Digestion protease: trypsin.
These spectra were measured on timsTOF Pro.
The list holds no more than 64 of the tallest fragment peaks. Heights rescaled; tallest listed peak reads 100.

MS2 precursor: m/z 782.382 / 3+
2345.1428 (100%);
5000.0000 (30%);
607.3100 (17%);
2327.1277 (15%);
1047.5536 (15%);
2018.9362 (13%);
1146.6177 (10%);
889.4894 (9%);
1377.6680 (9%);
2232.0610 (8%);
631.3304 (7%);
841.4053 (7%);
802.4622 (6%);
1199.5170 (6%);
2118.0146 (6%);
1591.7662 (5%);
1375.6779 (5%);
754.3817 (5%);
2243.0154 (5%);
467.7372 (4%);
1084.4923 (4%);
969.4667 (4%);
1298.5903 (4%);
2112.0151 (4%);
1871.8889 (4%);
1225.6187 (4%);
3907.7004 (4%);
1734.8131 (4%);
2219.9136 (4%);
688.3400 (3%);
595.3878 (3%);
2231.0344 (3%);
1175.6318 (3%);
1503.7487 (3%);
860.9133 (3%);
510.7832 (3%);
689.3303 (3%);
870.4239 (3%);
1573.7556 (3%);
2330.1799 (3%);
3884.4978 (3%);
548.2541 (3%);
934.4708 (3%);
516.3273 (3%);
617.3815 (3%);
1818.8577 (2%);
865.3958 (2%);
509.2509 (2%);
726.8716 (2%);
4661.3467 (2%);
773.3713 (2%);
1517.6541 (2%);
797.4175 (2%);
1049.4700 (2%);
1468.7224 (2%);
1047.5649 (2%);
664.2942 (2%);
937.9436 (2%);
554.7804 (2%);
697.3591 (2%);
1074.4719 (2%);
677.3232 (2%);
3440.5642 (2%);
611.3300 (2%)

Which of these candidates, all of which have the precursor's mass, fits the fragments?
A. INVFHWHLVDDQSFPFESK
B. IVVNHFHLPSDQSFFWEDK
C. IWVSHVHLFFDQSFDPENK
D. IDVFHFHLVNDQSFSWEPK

Answer A: INVFHWHLVDDQSFPFESK. Count of matched b and y ions: 21 for A, 1 for B, 1 for C and 1 for D.

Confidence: almost certain, 99%
Fragment annotation:
y5 607.3100
y6 754.3817
y7 841.4053
y8 969.4667
y9 1084.4923
y10 1199.5170
y11 1298.5903
y14 1734.8131
y15 1871.8889
y16 2018.9362
y17 2118.0146
y18 2232.0610
b5 611.3300
b6 797.4175
b7 934.4708
b7++ 467.7372
b8 1047.5536
b9 1146.6177
b10++ 631.3304
b13 1591.7662
b17 2112.0151
b13-H2O 1573.7556
b14-H2O++ 860.9133
b15-NH3 1818.8577
prec 2345.1428